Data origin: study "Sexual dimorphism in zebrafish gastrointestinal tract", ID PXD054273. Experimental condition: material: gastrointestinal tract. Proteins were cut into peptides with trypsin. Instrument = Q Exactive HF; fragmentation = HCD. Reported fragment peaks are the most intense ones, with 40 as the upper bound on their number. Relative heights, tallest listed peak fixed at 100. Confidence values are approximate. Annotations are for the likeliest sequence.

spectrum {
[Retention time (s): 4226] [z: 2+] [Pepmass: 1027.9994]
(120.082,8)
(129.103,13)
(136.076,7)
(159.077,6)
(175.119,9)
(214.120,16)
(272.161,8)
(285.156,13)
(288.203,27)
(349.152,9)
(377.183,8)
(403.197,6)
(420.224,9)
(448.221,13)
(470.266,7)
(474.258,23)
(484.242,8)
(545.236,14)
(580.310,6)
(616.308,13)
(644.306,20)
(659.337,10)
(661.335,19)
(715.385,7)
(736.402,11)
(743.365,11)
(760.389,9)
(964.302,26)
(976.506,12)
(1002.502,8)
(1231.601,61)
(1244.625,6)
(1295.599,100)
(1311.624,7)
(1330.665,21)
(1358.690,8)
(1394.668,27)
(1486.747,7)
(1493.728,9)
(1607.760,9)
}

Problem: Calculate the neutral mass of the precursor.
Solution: First m/z − 1.00728, then × 2: 2053.984 Da.

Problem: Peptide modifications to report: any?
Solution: Yes, specifically oxidation on M12.

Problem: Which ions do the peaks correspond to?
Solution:
175.119: y1
288.203: y2
736.402: y6
1295.599: y11
1394.668: y12
1493.728: y13
1607.760: y14
214.120: b3
285.156: b4
448.221: b5
661.335: b7
1231.601: y11-CH4SO
1330.665: y12-CH4SO
545.236: b6-NH3
644.306: b7-NH3
743.365: b8-NH3
420.224: a5
349.152: AYN internal
377.183: YNV internal
120.082: immonium F
136.076: immonium Y

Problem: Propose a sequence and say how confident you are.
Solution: GGVAYNVVPAEM(ox)DVSFDLR
Confidence: firm
Runners-up: none

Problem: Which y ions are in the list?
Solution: y1, y2, y6, y11, y12, y13 and y14.

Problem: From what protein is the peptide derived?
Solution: Aminoacylase-1 isoform X1 (acy1, A0AC58IDX9), residues 277 to 295 (other genes whose proteins hold it: 1).

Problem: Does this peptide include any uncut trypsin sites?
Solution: The peptide contains none.